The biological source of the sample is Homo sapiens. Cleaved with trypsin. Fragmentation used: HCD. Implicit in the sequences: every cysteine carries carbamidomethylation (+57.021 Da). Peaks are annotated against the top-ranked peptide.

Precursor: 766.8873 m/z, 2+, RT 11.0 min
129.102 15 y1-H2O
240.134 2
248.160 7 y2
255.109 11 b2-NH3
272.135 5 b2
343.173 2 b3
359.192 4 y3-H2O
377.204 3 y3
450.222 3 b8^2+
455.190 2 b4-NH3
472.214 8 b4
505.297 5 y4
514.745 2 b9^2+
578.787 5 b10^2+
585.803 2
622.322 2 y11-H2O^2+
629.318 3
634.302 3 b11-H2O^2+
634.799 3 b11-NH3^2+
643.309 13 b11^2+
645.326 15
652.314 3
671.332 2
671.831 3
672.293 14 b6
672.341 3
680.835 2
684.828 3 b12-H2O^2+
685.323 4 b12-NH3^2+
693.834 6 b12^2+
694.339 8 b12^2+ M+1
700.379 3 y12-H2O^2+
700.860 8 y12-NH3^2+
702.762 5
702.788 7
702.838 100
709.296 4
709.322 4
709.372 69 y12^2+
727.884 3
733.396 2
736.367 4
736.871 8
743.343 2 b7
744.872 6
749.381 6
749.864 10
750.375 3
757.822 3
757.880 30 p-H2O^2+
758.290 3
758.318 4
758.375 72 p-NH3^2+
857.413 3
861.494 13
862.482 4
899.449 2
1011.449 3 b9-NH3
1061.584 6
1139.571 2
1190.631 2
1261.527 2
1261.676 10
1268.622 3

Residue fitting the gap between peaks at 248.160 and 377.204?
A difference of 129.044 is observed; it matches glutamate (E), residue mass 129.043.

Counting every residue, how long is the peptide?
13 amino acid residues.

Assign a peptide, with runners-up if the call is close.
DRAEAEAREKETK (0.99)